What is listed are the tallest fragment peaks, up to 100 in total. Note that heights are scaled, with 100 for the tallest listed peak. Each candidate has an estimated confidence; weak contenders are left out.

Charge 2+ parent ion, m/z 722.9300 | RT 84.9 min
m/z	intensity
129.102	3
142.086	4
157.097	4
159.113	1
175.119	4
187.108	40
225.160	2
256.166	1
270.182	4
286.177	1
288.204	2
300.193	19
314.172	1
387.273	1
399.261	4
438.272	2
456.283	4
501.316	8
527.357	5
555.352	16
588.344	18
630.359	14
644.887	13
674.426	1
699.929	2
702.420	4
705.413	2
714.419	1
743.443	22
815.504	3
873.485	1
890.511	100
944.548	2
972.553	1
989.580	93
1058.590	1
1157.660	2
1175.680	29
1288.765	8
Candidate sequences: {"GVLK(cm)VFLENVIR": 0.75}
Assigned peaks: 129.102 = a2; 157.097 = b2; 175.119 = y1; 270.182 = b3; 286.177 = internal K(cm)V; 288.204 = y2; 300.193 = internal LK(cm); 387.273 = y3; 399.261 = internal VLK(cm); 438.272 = b4-H2O; 456.283 = b4; 501.316 = y4; 527.357 = a5; 555.352 = b5; 588.344 = y9++; 630.359 = y5; 644.887 = y10++; 674.426 = a6; 702.420 = b6; 714.419 = prec-NH3++; 743.443 = y6; 815.504 = b7; 873.485 = y7-NH3; 890.511 = y7; 944.548 = b8; 972.553 = y8-NH3; 989.580 = y8; 1058.590 = b9; 1157.660 = b10; 1175.680 = y9; 1288.765 = y10

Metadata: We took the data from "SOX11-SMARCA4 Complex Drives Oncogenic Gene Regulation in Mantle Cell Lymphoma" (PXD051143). The sample is from Homo sapiens. Conditions of this sample: strain: JVM2; material: nuclear protein extract; genotype: BioID2-SOX11 fusion; treatment: doxycycline 0.1 ug/mL and biotin 50 uM; time: 24 h; extract: streptavidin pull-down of biotinylated proteins. Proteins were digested with trypsin. MS instrument: Orbitrap Fusion Lumos | fragmentation: HCD.